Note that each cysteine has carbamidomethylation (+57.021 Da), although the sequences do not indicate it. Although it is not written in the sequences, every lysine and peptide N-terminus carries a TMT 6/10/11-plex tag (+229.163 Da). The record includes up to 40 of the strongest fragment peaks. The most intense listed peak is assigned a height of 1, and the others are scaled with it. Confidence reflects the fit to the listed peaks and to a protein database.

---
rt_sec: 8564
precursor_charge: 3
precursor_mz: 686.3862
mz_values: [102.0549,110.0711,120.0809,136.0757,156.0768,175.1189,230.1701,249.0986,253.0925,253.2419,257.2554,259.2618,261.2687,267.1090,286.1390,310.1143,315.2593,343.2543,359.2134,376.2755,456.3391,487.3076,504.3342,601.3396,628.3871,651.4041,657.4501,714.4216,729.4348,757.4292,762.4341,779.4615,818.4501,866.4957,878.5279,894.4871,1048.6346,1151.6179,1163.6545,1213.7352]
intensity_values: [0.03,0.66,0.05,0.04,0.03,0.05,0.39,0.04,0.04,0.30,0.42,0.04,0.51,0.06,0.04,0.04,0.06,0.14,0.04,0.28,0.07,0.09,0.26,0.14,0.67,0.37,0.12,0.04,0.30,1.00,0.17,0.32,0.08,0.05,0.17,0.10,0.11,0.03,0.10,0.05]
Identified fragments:
102.05  imm(E)
110.07  imm(H)
120.08  imm(F)
230.17  intact tag
249.10  int. EH-H2O
253.09  int. HN(deam)
267.11  int. EH
286.14  int. LGD
310.11  int. HN(deam)G
315.26  a_1
343.25  b_1
376.28  y_1
456.34  b_2
487.31  y_2-NH3
504.33  y_2
628.39  b_4
651.40  y_3
729.43  a_5
757.43  b_5
762.43  y_4-NH3
779.46  y_4
866.50  a_6
878.53  y_5
894.49  b_6
1048.63  y_7
1163.65  y_8
Top candidate: ILGDEHN(deam)GLVQFQK [near certain, 99%]
Modified residues: deamidation on N7
Elemental formula: C87[13C]8H151N21[15N]2O27
Monoisotopic mass: 2056.1359 Da
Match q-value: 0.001
Protein: Methyltransferase domain-containing protein (MGAL_10B077778, A0A8B6DHM6)
Species: Mytilus galloprovincialis
Observed mass: 2056.137 Da
Stretches of unproven order: G3-D4, G8-L9

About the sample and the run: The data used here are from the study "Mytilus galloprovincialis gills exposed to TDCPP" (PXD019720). The biological source of the sample is Mytilus galloprovincialis. Experimental condition: run type: fraction series; material: gills; mixed conditions: control, solvent control (acetone) and TDCPP 10 µg/L at 7 and 28 days; extract: high pH reversed-phase peptide fraction; fraction: fraction 5. Proteolysis was carried out with trypsin. The mass spectrometer was LTQ Orbitrap Elite.